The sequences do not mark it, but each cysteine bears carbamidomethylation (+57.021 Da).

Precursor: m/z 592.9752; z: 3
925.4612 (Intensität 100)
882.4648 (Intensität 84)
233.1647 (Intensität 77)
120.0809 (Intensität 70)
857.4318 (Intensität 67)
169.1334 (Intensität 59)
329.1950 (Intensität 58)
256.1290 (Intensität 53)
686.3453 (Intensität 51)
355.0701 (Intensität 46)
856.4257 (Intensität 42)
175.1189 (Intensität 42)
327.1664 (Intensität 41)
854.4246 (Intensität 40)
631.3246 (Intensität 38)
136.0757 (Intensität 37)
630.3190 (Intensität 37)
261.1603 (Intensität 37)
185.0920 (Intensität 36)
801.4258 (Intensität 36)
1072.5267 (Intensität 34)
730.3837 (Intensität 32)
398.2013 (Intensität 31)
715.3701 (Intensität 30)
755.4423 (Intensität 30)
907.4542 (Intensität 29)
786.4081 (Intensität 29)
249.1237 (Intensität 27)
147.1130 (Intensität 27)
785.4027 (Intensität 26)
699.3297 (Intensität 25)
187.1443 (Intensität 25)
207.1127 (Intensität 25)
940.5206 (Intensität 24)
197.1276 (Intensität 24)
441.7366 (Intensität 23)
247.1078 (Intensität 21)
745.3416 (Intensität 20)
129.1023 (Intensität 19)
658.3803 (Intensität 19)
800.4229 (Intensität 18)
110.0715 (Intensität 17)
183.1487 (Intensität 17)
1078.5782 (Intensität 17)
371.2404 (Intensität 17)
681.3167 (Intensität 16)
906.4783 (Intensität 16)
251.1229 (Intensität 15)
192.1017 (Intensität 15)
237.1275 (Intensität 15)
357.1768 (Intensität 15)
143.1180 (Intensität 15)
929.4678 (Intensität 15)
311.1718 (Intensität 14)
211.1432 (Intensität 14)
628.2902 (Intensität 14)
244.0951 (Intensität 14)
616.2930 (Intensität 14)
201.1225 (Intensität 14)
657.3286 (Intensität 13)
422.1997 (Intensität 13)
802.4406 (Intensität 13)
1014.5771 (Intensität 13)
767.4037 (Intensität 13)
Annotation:
mz,ion
882.4648,y(8)
686.3453,y(6)
175.1189,y(1)
785.4027,y(7)
699.3297,b(8)
441.7366,y(8)++
1078.5782,y(10)
371.2404,y(3)
681.3167,b(8)-H2O
628.2902,b(7)
767.4037,y(7)-H2O
Candidate peptides:
#1 TEASPAAAPVPVAEDVPR | 90%
Matched intensity: 17%; Cleavages seen: 7 of 17; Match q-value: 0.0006; Precursor neutral mass: 1775.904 Da; Order not fixed by the main ion series: T1-A7, P9-V10, A13-D15, V16-P17

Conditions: The sample was sourced from Bos taurus. Sample details: strain: Holstein; material: rumen epithelium. The enzyme used for digestion was trypsin. Run on Q Exactive HF, fragmented with HCD.